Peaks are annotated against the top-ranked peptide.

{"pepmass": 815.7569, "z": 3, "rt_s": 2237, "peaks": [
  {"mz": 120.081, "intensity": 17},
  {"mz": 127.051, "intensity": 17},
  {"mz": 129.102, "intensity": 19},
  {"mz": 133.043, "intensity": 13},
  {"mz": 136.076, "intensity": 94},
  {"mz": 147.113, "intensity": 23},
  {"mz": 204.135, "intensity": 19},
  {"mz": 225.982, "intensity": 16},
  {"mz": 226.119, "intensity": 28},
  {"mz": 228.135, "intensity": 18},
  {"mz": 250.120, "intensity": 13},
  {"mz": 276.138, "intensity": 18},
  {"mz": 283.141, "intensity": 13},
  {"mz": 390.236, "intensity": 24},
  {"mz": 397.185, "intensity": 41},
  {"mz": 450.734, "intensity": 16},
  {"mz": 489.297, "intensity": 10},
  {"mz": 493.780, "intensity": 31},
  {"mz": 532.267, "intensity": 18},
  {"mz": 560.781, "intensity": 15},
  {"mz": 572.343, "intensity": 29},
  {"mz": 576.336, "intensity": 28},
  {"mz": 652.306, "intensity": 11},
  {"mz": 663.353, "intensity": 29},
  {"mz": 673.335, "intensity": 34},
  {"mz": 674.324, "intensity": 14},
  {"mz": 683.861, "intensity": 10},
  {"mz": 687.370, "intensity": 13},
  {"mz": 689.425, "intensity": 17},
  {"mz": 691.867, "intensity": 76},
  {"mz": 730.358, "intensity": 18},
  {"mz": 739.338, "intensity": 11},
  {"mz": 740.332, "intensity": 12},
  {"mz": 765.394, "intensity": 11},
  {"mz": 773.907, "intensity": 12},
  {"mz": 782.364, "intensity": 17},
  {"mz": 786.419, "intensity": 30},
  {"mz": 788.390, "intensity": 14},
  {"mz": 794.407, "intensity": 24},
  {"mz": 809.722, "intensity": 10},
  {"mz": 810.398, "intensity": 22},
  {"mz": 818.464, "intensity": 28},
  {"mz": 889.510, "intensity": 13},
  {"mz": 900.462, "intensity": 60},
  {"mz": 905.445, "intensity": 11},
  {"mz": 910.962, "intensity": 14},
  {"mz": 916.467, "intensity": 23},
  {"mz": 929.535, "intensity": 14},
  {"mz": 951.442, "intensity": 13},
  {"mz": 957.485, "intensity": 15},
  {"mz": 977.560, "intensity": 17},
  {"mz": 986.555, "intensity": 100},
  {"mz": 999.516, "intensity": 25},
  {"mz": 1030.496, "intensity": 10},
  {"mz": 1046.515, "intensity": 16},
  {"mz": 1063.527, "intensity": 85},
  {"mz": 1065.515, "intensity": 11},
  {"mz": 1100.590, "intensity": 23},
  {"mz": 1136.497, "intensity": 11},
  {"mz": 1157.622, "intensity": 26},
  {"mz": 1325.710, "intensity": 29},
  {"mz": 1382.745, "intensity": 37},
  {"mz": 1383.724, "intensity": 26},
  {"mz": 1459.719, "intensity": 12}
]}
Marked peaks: -
Peptide matches: not identified

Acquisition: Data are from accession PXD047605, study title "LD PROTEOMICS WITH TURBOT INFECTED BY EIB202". Sample: Scophthalmus maximus. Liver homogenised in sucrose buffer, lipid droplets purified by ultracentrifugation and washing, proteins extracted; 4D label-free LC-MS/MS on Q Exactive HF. Recorded for this sample: material: liver lipid droplets; time: 48 hours post-injection; treatment: PBS injection (control). The digesting enzyme was trypsin. Instrument = Q Exactive HF; fragmentation = HCD.